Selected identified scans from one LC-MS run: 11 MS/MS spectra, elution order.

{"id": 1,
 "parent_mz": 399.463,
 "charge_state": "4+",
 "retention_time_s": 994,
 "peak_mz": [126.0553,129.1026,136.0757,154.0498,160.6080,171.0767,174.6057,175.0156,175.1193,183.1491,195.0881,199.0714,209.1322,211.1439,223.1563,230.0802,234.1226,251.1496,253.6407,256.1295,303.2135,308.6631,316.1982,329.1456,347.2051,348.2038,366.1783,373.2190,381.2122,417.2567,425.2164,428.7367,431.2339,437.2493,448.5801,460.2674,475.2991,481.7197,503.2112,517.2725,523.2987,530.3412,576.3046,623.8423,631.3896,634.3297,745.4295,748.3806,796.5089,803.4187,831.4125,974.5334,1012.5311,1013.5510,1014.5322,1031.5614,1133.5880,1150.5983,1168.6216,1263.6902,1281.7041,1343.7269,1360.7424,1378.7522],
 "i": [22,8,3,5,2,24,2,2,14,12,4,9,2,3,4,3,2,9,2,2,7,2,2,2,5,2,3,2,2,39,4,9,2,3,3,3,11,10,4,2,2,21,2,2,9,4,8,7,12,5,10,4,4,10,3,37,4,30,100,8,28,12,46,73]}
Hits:
  ESPLHGTQNTINKR (0.99)
Chemical formula: C66H111N23O23 | Cleavages seen: 12 of 13 | Species: Gallus gallus | Residues the ladder does not order: E1-S2
Assignments:
- y1, 175.12
- PL-28 internal, 183.15
- HG internal, 195.09
- b2-18, 199.07
- y3^2, 209.13
- PL internal, 211.14
- LH-28 internal, 223.16
- LH internal, 251.15
- y2, 303.21
- y5^2, 316.20
- PLH internal, 348.20
- y6^2, 373.22
- y3, 417.26
- y7-17^2, 428.74
- y7^2, 437.25
- y4, 530.34
- y10-17^2, 576.30
- y5, 631.39
- PLHGTQ internal, 634.33
- y6, 745.43
- y8, 974.53
- y9-18, 1013.55
- y9-17, 1014.53
- y9, 1031.56
- y10-18, 1150.60
- y10, 1168.62
- y11-18, 1263.69
- y11, 1281.70
- y12-18, 1360.74
- y12, 1378.75

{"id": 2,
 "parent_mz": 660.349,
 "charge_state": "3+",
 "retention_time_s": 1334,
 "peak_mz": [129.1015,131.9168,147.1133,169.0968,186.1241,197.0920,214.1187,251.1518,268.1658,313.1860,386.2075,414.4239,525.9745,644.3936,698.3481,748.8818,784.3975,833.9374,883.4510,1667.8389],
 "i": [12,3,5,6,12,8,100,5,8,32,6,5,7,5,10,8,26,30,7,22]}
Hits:
  VNVVATHLQAGDNKEQQK (0.90)
Chemical formula: C83H139N27O29 | Cleavages seen: 6 of 17 | Species: Plasmodium falciparum | Residues the ladder does not order: V1-N2, H7-Q17
Assignments:
- y1-18, 129.10
- y1, 147.11
- a2, 186.12
- b2-17, 197.09
- b2, 214.12
- HL internal, 251.15
- b3, 313.19
- y3-17, 386.21
- y12^2, 698.35
- y13^2, 748.88
- y14^2, 784.40
- y15^2, 833.94
- y16^2, 883.45

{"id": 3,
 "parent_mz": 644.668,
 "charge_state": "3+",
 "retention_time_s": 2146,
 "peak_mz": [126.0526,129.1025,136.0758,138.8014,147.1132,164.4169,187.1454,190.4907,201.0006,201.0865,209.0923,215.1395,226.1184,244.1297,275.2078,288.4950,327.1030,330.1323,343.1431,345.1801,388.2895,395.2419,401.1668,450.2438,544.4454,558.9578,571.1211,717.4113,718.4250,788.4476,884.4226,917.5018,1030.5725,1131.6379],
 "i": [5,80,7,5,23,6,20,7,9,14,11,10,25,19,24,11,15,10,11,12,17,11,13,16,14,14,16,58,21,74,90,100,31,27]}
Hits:
  DKTNDQVTIEAAEEIKK (0.99)
Chemical formula: C81H138N22O32 | Cleavages seen: 10 of 16 | Species: Plasmodium falciparum | Residues the ladder does not order: D1-K2, N4-V7, A12-E14
Assignments:
- y1-18, 129.10
- y1, 147.11
- TI-28 internal, 187.15
- EA internal, 201.09
- TI internal, 215.14
- b2-18, 226.12
- b2, 244.13
- y2, 275.21
- AEE internal, 330.13
- b6-17^2, 343.14
- b3, 345.18
- y3, 388.29
- EAAE internal, 401.17
- y8-18^2, 450.24
- y6, 717.41
- y7, 788.45
- b8-18, 884.42
- y8, 917.50
- y9, 1030.57
- y10, 1131.64

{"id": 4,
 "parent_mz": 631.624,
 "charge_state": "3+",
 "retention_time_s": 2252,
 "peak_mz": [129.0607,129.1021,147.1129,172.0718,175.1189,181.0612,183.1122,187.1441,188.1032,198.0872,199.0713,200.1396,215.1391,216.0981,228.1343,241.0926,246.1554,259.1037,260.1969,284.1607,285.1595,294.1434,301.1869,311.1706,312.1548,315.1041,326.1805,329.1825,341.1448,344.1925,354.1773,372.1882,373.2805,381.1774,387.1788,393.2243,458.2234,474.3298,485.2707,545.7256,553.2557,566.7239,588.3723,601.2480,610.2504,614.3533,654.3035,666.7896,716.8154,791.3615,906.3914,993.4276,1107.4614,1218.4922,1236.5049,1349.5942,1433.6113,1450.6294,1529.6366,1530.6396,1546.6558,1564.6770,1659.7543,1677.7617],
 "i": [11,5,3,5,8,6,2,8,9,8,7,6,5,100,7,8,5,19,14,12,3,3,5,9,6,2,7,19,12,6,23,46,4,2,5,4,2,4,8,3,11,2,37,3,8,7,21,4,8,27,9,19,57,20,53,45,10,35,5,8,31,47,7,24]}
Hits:
  TNINTLENSDHTC[Carbamidomethyl]FAR (0.99)
Chemical formula: C77H121N25O29S | Cleavages seen: 14 of 15 | Species: Plasmodium falciparum | Residues the ladder does not order: T1-N2
Assignments:
- y1, 175.12
- TL-28 internal, 187.14
- a2, 188.10
- b2-18, 198.09
- b2-17, 199.07
- NI-28 internal, 200.14
- TL internal, 215.14
- b2, 216.10
- NI internal, 228.13
- y2, 246.16
- a3, 301.19
- b3-18, 311.17
- b3-17, 312.15
- b3, 329.18
- y6-18^2, 387.18
- y3, 393.22
- NTLE internal, 458.22
- y9-17^2, 545.73
- y4, 553.26
- y10-17^2, 610.25
- y5, 654.30
- y11-17^2, 666.79
- y12-18^2, 716.82
- y6, 791.36
- y7, 906.39
- y8, 993.43
- y9, 1107.46
- y10-18, 1218.49
- y10, 1236.50
- y11, 1349.59
- y12-17, 1433.61
- y12, 1450.63
- y13-18, 1546.66
- y13, 1564.68
- y14-18, 1659.75
- y14, 1677.76

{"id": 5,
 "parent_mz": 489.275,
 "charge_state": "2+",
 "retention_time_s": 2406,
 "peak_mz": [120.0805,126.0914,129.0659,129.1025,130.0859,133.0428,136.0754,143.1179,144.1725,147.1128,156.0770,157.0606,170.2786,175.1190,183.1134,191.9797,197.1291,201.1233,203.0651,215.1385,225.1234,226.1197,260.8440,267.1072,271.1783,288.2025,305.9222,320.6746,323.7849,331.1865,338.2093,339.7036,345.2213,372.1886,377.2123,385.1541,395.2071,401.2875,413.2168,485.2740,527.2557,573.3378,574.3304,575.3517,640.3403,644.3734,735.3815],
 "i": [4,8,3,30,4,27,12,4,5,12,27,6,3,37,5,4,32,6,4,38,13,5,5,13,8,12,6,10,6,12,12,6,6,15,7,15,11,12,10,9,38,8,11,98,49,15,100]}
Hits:
  [Gln->pyro-Glu]-QLIINKEH (0.98)
Chemical formula: C44H72N12O13 | Cleavages seen: 5 of 7 | Species: Plasmodium falciparum | Residues the ladder does not order: Q1-L2, K6-E7
Assignments:
- y1, 156.08
- a2, 197.13
- b2, 225.12
- y2-18, 267.11
- y5^2, 320.67
- b3, 338.21
- NKE internal, 372.19
- y6^2, 377.21
- y3-18, 395.21
- y3, 413.22
- INKE internal, 485.27
- y4, 527.26
- y5, 640.34

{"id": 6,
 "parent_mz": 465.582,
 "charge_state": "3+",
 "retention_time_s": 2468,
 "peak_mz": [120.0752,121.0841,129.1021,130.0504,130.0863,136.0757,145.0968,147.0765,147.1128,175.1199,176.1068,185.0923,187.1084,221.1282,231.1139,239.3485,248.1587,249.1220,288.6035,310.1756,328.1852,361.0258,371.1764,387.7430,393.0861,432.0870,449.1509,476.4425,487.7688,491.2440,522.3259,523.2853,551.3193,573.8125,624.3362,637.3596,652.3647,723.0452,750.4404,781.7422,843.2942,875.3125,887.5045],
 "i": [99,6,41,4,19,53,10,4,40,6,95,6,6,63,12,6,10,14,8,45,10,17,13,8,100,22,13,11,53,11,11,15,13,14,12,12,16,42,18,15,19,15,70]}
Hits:
  FTTASHIDVIYK (0.99)
Chemical formula: C65H99N15O19 | Cleavages seen: 10 of 11 | Species: Plasmodium falciparum | Residues the ladder does not order: V9-I10
Assignments:
- y1-18, 129.10
- y1-17, 130.09
- Y immonium, 136.08
- y2-17^2, 147.08
- y1, 147.11
- a2, 221.13
- b2-18, 231.11
- b2, 249.12
- y2, 310.18
- IDV internal, 328.19
- y8^2, 487.77
- y4, 522.33
- y9^2, 523.29
- y10^2, 573.81
- y11^2, 624.34
- y5, 637.36
- y6, 750.44
- y7, 887.50

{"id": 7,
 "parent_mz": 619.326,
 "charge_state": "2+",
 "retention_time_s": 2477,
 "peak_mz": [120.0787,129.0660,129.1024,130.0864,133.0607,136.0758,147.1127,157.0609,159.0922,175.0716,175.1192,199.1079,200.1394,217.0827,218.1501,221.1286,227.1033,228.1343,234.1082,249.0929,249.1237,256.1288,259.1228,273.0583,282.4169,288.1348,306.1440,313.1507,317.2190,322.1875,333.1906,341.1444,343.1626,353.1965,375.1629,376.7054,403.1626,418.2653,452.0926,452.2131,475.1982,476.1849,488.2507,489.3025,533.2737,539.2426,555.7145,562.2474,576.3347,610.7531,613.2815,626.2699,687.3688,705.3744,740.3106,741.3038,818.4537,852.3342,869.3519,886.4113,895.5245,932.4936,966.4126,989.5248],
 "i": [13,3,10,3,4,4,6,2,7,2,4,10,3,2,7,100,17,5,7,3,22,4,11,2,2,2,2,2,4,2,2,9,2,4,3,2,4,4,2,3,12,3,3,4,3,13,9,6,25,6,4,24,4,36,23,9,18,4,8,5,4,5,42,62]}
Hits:
  TFGNLESATVAK (0.99)
Chemical formula: C54H88N14O19 | Cleavages seen: 10 of 11 | Species: Plasmodium falciparum | Residues the ladder does not order: T1-F2
Assignments:
- F immonium, 120.08
- y1-18, 129.10
- y1-17, 130.09
- y1, 147.11
- y2-18, 200.14
- ES internal, 217.08
- y2, 218.15
- a2, 221.13
- NL internal, 228.13
- b2, 249.12
- b3-18, 288.13
- b3, 306.14
- y3, 317.22
- y7^2, 353.20
- b4-17, 403.16
- y4, 418.27
- y5, 489.30
- b5, 533.27
- y6, 576.33
- y7-18, 687.37
- y7, 705.37
- y8, 818.45
- y9, 932.49
- y10, 989.52

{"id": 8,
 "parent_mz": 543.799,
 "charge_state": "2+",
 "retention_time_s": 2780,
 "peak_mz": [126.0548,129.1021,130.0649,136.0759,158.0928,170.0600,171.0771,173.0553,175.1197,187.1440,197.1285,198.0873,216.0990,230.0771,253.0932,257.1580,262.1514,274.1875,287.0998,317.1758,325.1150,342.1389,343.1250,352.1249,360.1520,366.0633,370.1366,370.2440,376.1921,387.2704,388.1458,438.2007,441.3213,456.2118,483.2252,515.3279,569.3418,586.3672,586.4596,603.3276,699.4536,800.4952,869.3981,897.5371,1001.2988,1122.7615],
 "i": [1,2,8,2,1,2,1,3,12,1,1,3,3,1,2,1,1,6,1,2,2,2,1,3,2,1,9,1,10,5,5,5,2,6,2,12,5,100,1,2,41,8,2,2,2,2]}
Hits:
  GDNTIAQLVR (0.99)
Chemical formula: C45H79N15O16 | Cleavages seen: 8 of 9 | Species: Plasmodium falciparum | Residues the ladder does not order: G1-D2
Assignments:
- y1-17, 158.09
- b2, 173.06
- y1, 175.12
- NT-18 internal, 198.09
- NT internal, 216.10
- DN internal, 230.08
- y2-17, 257.16
- y2, 274.19
- b3, 287.10
- a4, 360.15
- b4-18, 370.14
- y3-17, 370.24
- y3, 387.27
- b4, 388.15
- b5-18, 483.23
- y4, 515.33
- y5-17, 569.34
- y5, 586.37
- y6, 699.45
- y7, 800.50

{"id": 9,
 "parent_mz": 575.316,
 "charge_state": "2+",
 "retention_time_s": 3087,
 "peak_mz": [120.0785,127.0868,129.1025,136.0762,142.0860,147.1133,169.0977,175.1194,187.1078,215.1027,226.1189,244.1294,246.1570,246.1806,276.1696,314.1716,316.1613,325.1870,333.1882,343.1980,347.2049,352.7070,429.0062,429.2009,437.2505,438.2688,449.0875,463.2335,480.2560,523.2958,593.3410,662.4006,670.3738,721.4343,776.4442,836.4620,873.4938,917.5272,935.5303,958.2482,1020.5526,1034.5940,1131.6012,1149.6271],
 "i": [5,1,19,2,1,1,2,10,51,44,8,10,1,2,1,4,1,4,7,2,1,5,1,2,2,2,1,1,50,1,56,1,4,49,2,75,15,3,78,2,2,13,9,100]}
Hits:
  DVVDKIFSAR (0.99)
Chemical formula: C51H84N14O16 | Cleavages seen: 9 of 9 | Species: Plasmodium falciparum | Residues the ladder does not order: none
Assignments:
- F immonium, 120.08
- y1, 175.12
- a2, 187.11
- b2, 215.10
- DK internal, 244.13
- y2, 246.16
- b3, 314.17
- y3-17, 316.16
- y3, 333.19
- VDK internal, 343.20
- y6-17^2, 352.71
- b4, 429.20
- y4-17, 463.23
- y4, 480.26
- y5, 593.34
- b6, 670.37
- y6, 721.43
- y7, 836.46
- y8-18, 917.53
- y8, 935.53
- y9, 1034.59
- precursor, 1149.63

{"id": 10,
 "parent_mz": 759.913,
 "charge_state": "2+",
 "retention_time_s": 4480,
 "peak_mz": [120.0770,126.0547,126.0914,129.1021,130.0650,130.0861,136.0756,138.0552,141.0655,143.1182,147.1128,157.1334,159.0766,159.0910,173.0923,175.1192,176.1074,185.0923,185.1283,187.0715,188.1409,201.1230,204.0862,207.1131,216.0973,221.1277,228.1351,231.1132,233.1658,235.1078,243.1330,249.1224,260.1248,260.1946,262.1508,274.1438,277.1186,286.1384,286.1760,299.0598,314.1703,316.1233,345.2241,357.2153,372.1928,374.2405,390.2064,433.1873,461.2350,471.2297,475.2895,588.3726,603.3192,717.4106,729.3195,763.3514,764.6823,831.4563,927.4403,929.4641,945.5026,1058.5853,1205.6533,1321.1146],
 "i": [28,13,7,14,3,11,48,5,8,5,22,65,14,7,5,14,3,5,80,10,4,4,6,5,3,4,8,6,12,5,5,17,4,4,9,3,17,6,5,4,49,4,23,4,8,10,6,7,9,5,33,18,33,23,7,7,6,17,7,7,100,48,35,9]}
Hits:
  ALEFLNNELTNIK (0.99)
Chemical formula: C68H111N17O22 | Cleavages seen: 11 of 12 | Species: Plasmodium falciparum | Residues the ladder does not order: A1-L2
Assignments:
- y1-18, 129.10
- y1-17, 130.09
- y1, 147.11
- a2, 157.13
- b2, 185.13
- TN internal, 216.10
- LN internal, 228.14
- LE internal, 243.13
- EF-28 internal, 249.12
- y2, 260.19
- EF internal, 277.12
- a3, 286.18
- b3, 314.17
- y3-17, 357.22
- y3, 374.24
- b4, 461.24
- y4, 475.29
- y5, 588.37
- y10^2, 603.32
- y6, 717.41
- y7, 831.46
- y8, 945.50
- y9, 1058.59
- y10, 1205.65

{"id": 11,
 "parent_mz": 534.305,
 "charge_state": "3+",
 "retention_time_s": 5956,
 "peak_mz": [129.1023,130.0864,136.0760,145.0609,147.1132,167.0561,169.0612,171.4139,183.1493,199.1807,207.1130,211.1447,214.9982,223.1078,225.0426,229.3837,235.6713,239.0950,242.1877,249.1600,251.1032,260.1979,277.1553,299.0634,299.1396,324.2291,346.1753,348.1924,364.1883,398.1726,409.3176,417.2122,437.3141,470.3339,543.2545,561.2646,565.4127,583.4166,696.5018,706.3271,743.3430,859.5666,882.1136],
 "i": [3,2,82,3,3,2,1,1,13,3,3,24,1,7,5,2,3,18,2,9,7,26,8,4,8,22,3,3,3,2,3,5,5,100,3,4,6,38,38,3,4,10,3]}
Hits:
  GSSYLAYYLLPLLK (0.99)
Chemical formula: C79H121N15O20 | Cleavages seen: 7 of 13 | Species: Plasmodium falciparum | Residues the ladder does not order: G1-S2, S3-Y7, P11-L12
Assignments:
- y1-18, 129.10
- y1-17, 130.09
- Y immonium, 136.08
- b2, 145.06
- y1, 147.11
- LP-28 internal, 183.15
- LP internal, 211.14
- SY-28 internal, 223.11
- y4^2, 235.67
- y2-18, 242.19
- YL-28 internal, 249.16
- SY internal, 251.10
- y2, 260.20
- YL internal, 277.16
- LLP internal, 324.23
- SYL-18 internal, 346.18
- YLA internal, 348.19
- SYL internal, 364.19
- AYY internal, 398.17
- LLPL internal, 437.31
- y4, 470.33
- b6-18, 561.26
- y5, 583.42
- y6, 696.50
- y7, 859.57

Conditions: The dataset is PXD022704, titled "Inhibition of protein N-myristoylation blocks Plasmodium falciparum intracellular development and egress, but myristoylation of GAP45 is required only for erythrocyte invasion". Biological source: Plasmodium falciparum 3D7. The study tests how inhibiting N-myristoyltransferase with IMP-1002 during schizogony affects protein myristoylation in synchronized blood-stage Plasmodium falciparum. Parasites were metabolically labelled with the myristic acid analogue YnMyr for 11 hours (34 to 45 hours post-invasion) in the presence of IMP-1002 or DMSO. Labelled proteins were click-tagged, enriched on neutravidin and quantified label-free, with 3 biological replicates each injected 3 times. Experimental condition: strain: 3D7; material: schizont-stage parasites (saponin-lysed infected erythrocytes); treatment: vehicle (DMSO); time: 11 hours labelling, 34 to 45 hours post-invasion; medium: RPMI 1640 with Albumax II; extract: YnMyr-labelled proteins, neutravidin enriched. Digestion: trypsin. The mass spectrometer used for acquisition was Q Exactive.